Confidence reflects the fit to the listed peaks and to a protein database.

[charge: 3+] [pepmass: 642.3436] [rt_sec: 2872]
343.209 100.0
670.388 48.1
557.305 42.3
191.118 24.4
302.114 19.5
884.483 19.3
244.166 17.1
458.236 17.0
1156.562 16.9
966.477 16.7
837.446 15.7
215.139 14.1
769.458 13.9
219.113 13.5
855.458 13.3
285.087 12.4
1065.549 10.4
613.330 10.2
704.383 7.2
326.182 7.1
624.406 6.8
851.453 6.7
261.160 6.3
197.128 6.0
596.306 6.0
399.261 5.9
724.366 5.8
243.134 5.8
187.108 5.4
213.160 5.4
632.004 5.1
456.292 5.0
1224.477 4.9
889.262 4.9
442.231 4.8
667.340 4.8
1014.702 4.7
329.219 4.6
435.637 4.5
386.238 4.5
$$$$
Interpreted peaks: 343.209 y3, 458.236 y4, 557.305 y5, 670.388 y6, 769.458 y7, 884.483 y8, 243.134 b2, 855.458 b8, 1156.562 b10, 326.182 y3-NH3, 596.306 b5-H2O, 667.340 b6-H2O, 724.366 b7-H2O, 837.446 b8-H2O, 215.139 a2, 213.160 internal VL, 302.114 internal WD
Likeliest peptide: ELNKEAGLWDVLVDPAR
How sure: very strong, 99%
PTMs: none; Elemental formula: C86H137N23O27; Theoretical neutral mass: 1924.0054 Da; Precursor mass error: +1.8 ppm; Intensity explained: 65%; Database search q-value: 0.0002; From protein: S-adenosylmethionine:tRNA ribosyltransferase-isomerase (queA-2, Q8KCU4); Protein positions: 86-102; Observed mass: 1924.009 Da; Stretches of unproven order: E1-L2, N3-L8, P15-R17

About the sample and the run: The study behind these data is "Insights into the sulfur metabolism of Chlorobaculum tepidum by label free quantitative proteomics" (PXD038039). The sample was sourced from Chlorobaculum tepidum TLS. Conditions of this sample: material: extracellular sulfur globules; time: 40 hours post incubation. Cleavage enzyme: trypsin. Ion dissociation was performed by HCD.